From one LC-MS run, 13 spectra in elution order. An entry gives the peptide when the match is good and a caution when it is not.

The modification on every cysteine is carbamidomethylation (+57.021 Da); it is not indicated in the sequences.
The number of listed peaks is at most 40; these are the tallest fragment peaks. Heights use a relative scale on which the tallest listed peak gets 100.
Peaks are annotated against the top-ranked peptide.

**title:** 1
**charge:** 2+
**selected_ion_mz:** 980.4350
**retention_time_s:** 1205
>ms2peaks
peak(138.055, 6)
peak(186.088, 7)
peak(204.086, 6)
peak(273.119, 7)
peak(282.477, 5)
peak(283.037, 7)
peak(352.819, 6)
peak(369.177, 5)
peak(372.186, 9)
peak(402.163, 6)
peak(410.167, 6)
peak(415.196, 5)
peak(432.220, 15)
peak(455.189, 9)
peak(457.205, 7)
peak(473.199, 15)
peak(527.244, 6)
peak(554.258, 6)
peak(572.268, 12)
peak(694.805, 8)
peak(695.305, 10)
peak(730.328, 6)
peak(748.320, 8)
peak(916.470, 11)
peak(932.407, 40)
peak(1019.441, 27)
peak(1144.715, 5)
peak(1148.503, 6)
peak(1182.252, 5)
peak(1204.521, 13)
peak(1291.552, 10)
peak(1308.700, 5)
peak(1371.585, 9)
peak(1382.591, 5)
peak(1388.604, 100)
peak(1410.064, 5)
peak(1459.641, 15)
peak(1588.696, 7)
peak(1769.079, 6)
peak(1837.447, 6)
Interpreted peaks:
y3	432.22
y7	748.32
y9	932.41
y10	1019.44
y12	1204.52
y13	1291.55
y14	1388.60
y14 2+	694.81
y15	1459.64
y15 2+	730.33
y16	1588.70
b4	372.19
b6	572.27
y3-NH3	415.20
y14-NH3	1371.59
b6-H2O	554.26
int(GQ)	186.09
int(SGQ)	273.12
int(SGQE)	402.16
int(PSGQS)	457.21
y14 2+ isotope	695.31
ID: VSGQEAPSGQSPSGSGDQER, good, 90%

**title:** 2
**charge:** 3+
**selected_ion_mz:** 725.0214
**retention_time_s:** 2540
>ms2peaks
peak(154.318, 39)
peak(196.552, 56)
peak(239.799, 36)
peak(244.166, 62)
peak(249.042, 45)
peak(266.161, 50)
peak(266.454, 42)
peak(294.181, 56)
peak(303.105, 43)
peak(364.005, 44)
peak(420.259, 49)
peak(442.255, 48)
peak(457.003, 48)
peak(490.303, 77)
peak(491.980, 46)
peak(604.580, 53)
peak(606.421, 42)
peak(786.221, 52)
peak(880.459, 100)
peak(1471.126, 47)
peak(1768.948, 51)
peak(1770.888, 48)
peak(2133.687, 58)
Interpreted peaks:
y2	244.17
y7	880.46
b2	266.16
ID: HKPVSNQVECNPYFTQPK, tentative, 60%; or something else, tentative, 40%

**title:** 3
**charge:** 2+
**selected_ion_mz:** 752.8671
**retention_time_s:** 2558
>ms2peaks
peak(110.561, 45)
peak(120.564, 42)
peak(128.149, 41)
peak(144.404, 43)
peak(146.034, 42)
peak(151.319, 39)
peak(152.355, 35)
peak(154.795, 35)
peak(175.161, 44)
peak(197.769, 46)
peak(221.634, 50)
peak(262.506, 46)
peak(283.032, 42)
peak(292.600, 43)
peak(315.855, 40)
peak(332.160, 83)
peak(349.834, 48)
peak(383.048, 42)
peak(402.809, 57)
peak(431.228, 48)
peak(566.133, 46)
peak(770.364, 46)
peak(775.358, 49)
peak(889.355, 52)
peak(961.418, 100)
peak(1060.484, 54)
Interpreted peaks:
y7	775.36
y9	961.42
y10	1060.48
ID: IPAYVGEANQDAEK, tentative, 60%; or something else, tentative, 40%

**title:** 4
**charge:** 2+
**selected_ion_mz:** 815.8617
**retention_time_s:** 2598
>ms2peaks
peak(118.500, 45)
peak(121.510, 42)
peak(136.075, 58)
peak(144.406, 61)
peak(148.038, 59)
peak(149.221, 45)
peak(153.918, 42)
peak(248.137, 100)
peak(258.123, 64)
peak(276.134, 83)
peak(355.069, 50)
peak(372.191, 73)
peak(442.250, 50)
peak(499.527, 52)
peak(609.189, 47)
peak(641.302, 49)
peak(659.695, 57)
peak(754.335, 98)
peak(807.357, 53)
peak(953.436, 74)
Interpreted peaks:
y6	754.34
y8	953.44
b2	276.13
b2-H2O	258.12
b3-NH3	372.19
a2	248.14
p-NH3 2+	807.36
imm(Y)	136.08
ID: QFIECAQNQSDYK, good, 90%

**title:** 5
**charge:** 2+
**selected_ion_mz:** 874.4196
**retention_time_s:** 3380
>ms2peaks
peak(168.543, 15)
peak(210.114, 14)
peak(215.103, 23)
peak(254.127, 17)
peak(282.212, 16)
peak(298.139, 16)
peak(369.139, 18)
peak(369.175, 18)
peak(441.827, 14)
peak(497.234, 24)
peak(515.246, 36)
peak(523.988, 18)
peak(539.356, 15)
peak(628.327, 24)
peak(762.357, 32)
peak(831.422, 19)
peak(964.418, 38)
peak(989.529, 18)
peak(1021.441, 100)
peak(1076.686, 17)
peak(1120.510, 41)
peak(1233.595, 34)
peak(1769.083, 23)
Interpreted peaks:
y7	762.36
y9	964.42
y10	1021.44
y11	1120.51
y12	1233.60
b2	215.10
b6	515.25
b7	628.33
b3-H2O	298.14
b4-H2O	369.18
b6-H2O	497.23
ID: DVTAGALVGSDGEEQTAK, good, 90%

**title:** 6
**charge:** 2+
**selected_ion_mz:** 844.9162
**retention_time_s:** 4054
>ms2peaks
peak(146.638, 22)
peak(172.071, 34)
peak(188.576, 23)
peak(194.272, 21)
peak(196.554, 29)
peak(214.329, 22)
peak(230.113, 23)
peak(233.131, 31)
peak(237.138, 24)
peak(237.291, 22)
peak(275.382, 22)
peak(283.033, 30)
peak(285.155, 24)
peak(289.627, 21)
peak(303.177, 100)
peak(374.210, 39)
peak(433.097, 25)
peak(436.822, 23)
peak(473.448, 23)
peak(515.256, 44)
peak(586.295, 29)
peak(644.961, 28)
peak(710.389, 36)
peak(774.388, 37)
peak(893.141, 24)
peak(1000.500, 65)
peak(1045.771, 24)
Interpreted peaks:
y2	303.18
y4	515.26
y5	586.30
y9	1000.50
b2	172.07
b3	285.16
ID: NGLGPSYSEVVAPDQR, good, 90%

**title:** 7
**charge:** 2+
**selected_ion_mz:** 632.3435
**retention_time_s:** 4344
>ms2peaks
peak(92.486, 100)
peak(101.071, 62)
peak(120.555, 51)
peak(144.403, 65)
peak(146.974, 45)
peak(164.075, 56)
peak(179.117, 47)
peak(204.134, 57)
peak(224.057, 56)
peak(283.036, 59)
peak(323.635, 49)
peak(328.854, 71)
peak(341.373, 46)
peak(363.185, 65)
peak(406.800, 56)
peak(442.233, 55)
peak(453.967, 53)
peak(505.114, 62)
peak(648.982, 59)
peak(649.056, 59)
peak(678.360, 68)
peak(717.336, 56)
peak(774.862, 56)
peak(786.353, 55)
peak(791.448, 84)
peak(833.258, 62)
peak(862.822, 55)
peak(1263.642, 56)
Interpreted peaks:
y3	363.19
y6	678.36
y7	791.45
a2	101.07
ID: GAGTSVLTTLTDK, good, 90%

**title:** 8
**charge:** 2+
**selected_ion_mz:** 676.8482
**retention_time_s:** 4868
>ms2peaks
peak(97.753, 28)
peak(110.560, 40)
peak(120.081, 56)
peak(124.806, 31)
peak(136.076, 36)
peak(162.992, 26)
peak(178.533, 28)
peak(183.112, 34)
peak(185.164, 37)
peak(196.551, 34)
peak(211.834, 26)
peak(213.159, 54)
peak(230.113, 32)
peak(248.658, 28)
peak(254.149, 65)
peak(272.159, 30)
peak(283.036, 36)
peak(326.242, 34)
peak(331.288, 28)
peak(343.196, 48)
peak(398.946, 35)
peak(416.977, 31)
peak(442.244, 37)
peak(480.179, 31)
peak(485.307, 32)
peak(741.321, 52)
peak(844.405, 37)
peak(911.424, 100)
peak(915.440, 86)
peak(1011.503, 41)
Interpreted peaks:
y6	741.32
y8	911.42
b3	272.16
b4	343.20
b2-H2O	183.11
b3-H2O	254.15
int(SAA)	230.11
imm(F)	120.08
ID: LSAAVGLCDTAFK, good, 90%

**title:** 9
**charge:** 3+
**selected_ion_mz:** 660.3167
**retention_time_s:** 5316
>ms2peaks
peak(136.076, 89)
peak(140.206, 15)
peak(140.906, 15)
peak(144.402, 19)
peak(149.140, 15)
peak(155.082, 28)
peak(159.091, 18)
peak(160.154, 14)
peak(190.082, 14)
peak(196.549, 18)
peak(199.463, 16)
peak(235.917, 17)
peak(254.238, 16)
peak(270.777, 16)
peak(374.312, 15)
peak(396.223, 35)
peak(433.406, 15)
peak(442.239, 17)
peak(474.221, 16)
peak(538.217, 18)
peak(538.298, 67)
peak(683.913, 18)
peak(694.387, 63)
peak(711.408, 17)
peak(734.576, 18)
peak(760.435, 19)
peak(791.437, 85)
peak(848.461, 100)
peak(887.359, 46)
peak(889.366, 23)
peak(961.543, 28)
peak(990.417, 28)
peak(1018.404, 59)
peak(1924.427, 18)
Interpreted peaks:
y4	538.30
y6	694.39
y7	791.44
y7 2+	396.22
y8	848.46
y9	961.54
b9	887.36
b10	1018.40
int(GP)	155.08
imm(Y)	136.08
ID: SGFHQSADGMLGPGVYLSR, good, 90%

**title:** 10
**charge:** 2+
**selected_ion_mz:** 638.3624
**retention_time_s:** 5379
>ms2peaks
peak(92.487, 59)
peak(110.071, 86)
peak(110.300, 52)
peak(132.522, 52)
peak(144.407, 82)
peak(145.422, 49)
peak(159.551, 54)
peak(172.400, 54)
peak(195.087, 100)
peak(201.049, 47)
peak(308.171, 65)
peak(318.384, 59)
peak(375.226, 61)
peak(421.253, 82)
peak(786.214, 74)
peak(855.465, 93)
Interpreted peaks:
y8	855.47
b2	195.09
b3	308.17
b4	421.25
imm(H)	110.07
ID: HGLIPNLLGEGR, good, 90%

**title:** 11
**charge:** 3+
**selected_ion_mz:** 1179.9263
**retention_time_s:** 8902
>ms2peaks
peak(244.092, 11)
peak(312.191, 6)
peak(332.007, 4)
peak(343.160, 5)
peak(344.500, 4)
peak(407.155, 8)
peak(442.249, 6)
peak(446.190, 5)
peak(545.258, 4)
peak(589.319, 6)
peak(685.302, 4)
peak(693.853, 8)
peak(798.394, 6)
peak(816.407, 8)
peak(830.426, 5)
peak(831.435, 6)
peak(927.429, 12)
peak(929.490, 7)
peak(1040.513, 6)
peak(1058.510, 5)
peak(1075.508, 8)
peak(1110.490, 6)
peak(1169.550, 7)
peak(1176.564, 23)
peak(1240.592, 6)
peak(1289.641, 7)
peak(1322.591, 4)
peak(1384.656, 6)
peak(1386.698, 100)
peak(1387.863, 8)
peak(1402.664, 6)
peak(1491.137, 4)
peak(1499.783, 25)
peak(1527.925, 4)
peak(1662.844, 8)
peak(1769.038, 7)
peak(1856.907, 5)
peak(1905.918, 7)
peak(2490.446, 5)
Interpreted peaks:
y5	589.32
y7	831.44
y9	1075.51
y10	1176.56
y11	1289.64
y12	1386.70
y12 2+	693.85
y13	1499.78
y14	1662.84
y16	1905.92
b9	816.41
b10	929.49
b9-H2O	798.39
b15-H2O	1402.66
int(DQ)	244.09
int(PLT)	312.19
int(VDQ)	343.16
int(DQY)	407.16
int(PLTEDE)	685.30
ID: LVSSGVDSALSTSESLVDQYLPLTEDELELEAK, good, 90%

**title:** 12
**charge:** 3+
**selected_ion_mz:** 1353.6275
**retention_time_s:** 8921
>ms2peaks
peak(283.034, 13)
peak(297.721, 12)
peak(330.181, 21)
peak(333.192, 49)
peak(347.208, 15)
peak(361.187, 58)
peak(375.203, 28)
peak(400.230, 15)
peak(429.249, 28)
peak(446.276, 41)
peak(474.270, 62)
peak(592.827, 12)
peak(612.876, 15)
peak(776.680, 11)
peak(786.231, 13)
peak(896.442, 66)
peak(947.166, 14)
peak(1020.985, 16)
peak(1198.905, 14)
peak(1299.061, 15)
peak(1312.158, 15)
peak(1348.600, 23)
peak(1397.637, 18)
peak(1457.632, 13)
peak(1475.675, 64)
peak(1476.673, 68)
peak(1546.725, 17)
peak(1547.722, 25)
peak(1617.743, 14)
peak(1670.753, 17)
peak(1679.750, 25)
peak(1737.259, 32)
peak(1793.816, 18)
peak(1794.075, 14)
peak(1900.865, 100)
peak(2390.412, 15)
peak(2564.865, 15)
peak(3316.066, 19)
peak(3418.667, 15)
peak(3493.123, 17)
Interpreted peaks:
y3	400.23
y6	896.44
y11	1475.68
y13	1617.74
y16	1900.87
y23 2+	1397.64
b4	361.19
b5	474.27
a4	333.19
a5	446.28
y11 isotope	1476.67
ID: GGFVLLDGETFEVVENWEHPGEAAPFGYDFWYQPR, good, 90%

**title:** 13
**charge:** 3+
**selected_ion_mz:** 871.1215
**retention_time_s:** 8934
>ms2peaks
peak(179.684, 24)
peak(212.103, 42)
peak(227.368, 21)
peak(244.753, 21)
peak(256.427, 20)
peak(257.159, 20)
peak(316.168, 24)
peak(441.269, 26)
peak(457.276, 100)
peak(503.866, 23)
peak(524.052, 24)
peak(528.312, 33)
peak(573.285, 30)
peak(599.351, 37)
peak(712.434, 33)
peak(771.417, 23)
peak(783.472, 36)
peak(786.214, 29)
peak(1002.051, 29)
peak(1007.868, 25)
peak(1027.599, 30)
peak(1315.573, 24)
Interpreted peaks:
y4	457.28
y5	528.31
y6	599.35
y7	712.43
y8	783.47
y10	1027.60
b4	441.27
int(PN)	212.10
int(AIM)	316.17
ID: LLVDVDCGVDDAQAIMLALAAPNVK, good, 90%

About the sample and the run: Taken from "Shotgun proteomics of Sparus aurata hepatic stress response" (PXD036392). Sample species: Sparus aurata. Liver proteins extracted in urea/thiourea/CHAPS, cleaned up, SP3 digestion with Trypsin/LysC; 500 ng peptides on nanoLC (50 cm C18 EASY-Spray) coupled to Q Exactive, positive-mode DDA top-10 HCD, label-free. Conditions of this sample: material: liver; trial: net handling; time: 45 days. Digest: trypsin. The instrument used was Q Exactive.